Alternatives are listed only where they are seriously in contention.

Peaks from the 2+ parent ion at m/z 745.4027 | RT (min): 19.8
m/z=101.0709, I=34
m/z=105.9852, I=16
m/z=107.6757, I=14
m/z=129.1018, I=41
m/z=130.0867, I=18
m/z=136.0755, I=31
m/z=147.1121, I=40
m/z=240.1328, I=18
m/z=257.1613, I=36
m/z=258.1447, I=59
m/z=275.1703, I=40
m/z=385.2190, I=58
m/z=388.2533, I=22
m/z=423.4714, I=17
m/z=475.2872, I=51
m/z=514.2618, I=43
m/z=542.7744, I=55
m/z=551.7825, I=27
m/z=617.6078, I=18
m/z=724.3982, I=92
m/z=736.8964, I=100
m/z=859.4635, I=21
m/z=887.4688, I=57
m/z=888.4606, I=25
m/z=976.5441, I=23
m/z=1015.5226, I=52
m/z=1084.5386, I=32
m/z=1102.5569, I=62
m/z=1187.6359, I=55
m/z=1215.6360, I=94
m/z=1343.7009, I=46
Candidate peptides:
  RIDEPLYQSLQK, probability 99%
Modifications: none; Share of listed intensity explained: 92%; Protein match: Uncharacterized protein (CPZ25_000150, A0A4P9CD32); Residues whose order the peaks leave open: R1-D3, P5-L6
Assignments: imm(Q) (101.07), y1-H2O (129.10), y1-NH3 (130.09), imm(Y) (136.08), y1 (147.11), y2-H2O (257.16), y2-NH3 (258.14), y2 (275.17), b3 (385.22), y3 (388.25), y4 (475.29), b4 (514.26), b9-H2O^2 (542.77), b9^2 (551.78), b6 (724.40), parent-NH3^2 (736.90), a7 (859.46), b7 (887.47), y8 (976.54), b8 (1015.52), b9-H2O (1084.54), b9 (1102.56), a10 (1187.64), b10 (1215.64), b11 (1343.70)

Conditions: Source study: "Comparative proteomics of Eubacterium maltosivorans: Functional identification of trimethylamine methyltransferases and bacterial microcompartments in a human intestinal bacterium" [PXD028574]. Sampled organism(s): Eubacterium maltosivorans. Digestion enzyme: trypsin. Acquired on Orbitrap Exploris 480 with HCD.